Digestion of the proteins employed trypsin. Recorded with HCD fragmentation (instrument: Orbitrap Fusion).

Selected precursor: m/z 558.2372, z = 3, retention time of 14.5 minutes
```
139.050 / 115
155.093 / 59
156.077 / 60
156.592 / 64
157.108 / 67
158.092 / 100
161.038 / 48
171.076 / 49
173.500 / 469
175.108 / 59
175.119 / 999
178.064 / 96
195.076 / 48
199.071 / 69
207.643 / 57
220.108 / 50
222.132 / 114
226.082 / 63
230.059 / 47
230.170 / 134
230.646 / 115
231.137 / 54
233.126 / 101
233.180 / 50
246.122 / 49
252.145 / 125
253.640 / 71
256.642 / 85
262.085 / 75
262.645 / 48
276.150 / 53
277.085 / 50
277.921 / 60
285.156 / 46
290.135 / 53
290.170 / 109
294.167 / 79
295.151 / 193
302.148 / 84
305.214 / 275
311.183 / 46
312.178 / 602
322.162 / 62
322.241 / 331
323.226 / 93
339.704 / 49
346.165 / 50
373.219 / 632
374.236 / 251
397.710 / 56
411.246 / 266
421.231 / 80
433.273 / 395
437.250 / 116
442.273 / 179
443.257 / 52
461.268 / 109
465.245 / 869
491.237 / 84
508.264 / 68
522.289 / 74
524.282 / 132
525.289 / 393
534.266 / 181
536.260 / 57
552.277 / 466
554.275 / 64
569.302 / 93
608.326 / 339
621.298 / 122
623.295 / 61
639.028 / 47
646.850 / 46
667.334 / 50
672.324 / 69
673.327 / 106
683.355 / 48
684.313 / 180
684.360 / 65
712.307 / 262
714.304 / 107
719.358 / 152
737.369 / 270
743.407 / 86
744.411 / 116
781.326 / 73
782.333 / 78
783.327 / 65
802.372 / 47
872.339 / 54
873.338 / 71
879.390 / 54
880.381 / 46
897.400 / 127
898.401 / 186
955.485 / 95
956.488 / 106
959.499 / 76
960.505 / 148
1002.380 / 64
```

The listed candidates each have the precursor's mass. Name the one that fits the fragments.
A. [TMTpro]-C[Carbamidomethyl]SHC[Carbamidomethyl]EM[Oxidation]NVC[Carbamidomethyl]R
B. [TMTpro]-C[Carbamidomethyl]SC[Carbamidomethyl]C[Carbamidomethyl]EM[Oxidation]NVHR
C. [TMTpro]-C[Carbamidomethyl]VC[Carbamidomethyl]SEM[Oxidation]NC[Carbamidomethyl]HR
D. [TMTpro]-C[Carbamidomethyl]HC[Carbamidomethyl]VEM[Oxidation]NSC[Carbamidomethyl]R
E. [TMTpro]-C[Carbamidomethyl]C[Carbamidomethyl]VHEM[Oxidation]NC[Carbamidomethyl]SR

It is B, [TMTpro]-C[Carbamidomethyl]SC[Carbamidomethyl]C[Carbamidomethyl]EM[Oxidation]NVHR.

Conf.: 99%
Annotation: 156.592 is y2++, 157.108 is y1-H2O+, 158.092 is y1-NH3+, 175.119 is y1+, 294.167 is y2-H2O+, 295.151 is y2-NH3+, 305.214 is tag ion, 312.178 is y2+, 411.246 is y3+, 437.250 is a1+, 465.245 is b1+, 508.264 is y4-NH3+, 524.282 is a2+, 525.289 is y4+, 534.266 is b2-H2O+, 552.277 is b2+, 608.326 is y5-CH4SO+, 672.324 is y5+, 684.313 is a3+, 712.307 is b3+, 737.369 is y6-CH4SO+, 872.339 is b4+, 897.400 is y7-CH4SO+